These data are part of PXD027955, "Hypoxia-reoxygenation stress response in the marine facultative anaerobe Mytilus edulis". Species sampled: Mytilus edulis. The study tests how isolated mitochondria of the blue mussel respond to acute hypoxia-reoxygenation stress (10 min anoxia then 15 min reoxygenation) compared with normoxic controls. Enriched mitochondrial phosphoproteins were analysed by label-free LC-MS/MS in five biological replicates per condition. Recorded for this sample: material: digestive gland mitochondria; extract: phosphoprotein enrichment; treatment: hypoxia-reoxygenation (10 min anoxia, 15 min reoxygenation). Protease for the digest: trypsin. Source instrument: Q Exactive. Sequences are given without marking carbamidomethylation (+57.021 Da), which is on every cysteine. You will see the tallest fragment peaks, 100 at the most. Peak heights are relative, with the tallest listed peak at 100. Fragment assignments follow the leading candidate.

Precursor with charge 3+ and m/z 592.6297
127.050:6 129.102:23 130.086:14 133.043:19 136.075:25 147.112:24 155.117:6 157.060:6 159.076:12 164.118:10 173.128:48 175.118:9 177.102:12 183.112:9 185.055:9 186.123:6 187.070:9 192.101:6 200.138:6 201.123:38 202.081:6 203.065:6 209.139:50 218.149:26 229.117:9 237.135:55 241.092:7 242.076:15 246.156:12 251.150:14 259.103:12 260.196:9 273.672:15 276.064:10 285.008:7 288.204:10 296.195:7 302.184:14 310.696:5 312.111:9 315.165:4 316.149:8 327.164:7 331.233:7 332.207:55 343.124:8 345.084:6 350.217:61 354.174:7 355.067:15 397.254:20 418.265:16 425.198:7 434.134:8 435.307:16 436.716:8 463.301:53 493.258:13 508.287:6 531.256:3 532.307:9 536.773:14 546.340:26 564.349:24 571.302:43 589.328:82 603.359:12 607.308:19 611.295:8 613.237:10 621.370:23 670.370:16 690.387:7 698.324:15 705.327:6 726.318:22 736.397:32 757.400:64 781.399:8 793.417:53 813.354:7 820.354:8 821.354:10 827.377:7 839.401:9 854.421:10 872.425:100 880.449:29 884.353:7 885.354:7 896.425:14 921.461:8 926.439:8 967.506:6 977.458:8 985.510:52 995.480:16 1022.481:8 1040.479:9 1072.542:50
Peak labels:
mz,ion
589.328,y6
350.217,b3
332.207,b3-H2O
237.135,b2
463.301,b4
793.417,y8
209.139,a2
201.123,y2-NH3
736.397,y7
880.449,y9
546.340,b5-H2O
218.149,y2
564.349,b5
147.112,y1
129.102,y1-H2O
621.370,b6
133.043,immonium C(cam)
995.480,y10
435.307,a4
418.265,y4
273.672,b5-H2O 2+
896.425,b8
302.184,b6-H2O 2+
130.086,y1-NH3
259.103,internal GNS
603.359,b6-H2O
159.076,internal TG
276.064,internal CD
1040.479,b10
185.055,internal DS-H2O
532.307,y5
781.399,b7
434.134,internal TGCD
977.458,y10-H2O
331.233,y3
241.092,internal GNS-H2O
203.065,internal DS
200.138,y2-H2O
202.081,internal NS
315.165,internal NSL
Peptide candidates:
1. HVLITGCDSGFGNSLAK, near certain, 99%
Mods: only the fixed ones | Chemical formula: C76H122N22O25S | Monoisotopic mass: 1774.8672 Da | Error: +0.0 ppm | Explained intensity: 51% | Cleavages seen: 15 of 16 | Protein: RDH16 (MEDL_20250, A0A8S3RD90) | Residues: 35-51 | Order not shown by the fragments: H1-V2